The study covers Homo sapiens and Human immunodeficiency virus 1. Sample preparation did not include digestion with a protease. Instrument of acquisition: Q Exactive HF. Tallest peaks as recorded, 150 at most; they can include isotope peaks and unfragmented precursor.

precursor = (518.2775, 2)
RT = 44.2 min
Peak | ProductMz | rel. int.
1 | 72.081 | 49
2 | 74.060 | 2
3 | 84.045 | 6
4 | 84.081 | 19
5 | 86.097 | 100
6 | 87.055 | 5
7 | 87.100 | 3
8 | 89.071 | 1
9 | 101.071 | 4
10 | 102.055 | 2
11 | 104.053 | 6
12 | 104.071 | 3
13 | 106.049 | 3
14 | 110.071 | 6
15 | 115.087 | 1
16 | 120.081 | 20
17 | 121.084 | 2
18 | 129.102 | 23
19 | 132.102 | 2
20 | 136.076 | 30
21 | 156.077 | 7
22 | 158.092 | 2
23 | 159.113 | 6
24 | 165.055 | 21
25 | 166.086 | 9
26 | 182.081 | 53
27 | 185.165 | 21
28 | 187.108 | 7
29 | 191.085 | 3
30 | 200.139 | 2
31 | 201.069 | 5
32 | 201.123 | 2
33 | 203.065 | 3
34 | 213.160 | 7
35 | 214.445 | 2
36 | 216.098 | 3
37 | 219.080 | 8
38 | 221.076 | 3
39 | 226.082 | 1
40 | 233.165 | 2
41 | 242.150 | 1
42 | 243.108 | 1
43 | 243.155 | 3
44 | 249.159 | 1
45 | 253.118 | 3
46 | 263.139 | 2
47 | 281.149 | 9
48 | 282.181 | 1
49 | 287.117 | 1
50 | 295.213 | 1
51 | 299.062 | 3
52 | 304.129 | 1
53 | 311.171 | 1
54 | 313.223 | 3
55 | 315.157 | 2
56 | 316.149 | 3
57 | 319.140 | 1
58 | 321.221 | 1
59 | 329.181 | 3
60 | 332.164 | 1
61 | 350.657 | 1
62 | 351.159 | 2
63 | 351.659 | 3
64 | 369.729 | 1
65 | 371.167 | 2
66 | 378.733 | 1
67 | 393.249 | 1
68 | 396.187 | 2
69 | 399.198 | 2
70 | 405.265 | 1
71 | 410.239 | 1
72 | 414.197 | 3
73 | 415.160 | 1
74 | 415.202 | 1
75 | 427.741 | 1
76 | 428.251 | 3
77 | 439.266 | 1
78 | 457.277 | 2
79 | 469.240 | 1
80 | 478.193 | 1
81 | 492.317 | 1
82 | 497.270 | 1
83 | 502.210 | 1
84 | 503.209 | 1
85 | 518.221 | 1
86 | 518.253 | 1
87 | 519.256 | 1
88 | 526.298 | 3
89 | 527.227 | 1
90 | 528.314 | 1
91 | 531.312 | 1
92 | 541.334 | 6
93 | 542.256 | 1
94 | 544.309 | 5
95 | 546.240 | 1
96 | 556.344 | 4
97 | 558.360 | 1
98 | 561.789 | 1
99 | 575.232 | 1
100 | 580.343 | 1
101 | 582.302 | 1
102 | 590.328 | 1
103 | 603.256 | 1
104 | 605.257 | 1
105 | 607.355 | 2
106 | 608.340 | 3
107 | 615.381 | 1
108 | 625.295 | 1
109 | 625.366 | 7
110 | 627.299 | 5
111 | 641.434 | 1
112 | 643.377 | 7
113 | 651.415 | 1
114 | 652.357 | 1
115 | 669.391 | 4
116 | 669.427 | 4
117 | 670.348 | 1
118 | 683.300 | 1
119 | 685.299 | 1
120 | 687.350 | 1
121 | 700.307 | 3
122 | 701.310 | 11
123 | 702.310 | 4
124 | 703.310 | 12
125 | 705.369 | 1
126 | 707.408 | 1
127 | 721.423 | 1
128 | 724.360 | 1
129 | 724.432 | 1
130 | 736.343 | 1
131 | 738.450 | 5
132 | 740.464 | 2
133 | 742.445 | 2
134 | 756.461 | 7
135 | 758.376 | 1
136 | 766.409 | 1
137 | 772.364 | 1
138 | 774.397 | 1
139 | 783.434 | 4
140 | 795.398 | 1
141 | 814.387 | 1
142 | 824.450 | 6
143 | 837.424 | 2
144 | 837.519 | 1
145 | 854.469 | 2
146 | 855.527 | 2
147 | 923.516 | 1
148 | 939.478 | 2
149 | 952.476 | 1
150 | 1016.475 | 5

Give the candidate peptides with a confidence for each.
KAIDIQNAY, probability 99%

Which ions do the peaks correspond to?
- 86.097: imm L/I
- 182.081: y1
- 136.076: imm Y
- 84.081: imm K-NH3
- 84.045: imm Q-NH3
- 541.334: b5
- 87.055: imm N
- 101.071: imm Q
- 783.434: b7
- 669.391: b6
- 253.118: y2
- 87.100: imm L/I 13C
- 428.251: b4
- 313.223: b3
- 200.139: b2
- 854.469: b8
- 410.239: b4-H2O
- 766.409: b7-NH3
- 427.741: b8 2+
- 295.213: b3-H2O
- 478.193: y4-NH3
Likely co-fragmented peptide: LVKSQISVY/2 at m/z 518.81, with b2 213.160, y2 281.149, b5 556.344, b6 669.427, b7 756.461, y7 824.450, b8 855.527, y8 923.516